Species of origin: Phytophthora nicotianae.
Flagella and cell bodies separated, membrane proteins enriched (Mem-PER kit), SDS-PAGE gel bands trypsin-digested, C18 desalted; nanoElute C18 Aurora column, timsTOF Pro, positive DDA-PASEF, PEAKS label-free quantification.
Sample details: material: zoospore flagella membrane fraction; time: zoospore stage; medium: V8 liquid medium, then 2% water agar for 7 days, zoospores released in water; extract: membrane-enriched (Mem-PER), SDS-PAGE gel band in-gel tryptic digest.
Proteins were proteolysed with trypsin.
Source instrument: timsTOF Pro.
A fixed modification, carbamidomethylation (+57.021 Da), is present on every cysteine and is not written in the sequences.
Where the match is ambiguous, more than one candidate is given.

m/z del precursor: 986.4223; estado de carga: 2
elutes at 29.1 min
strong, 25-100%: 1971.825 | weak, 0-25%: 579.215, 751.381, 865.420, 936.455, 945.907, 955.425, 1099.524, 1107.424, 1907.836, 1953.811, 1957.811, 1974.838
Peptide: M[Oxidation]TGEGSFM[Oxidation]YANGDIFSGR
Reliability: probable
Competing matches: none in contention
Chemical formula: C83H122N22O30S2
Calculated monoisotopic mass: 1970.8139 Da
Precursor error: +8.2 ppm
Bonds covered: 5 of 17
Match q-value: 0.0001
Neutral mass: 1970.830 Da
Assigned peaks:
b6	579.215
y7	751.381
y8	865.420
y9	936.455
y10	1099.524
b10	1107.424
precursor	1971.825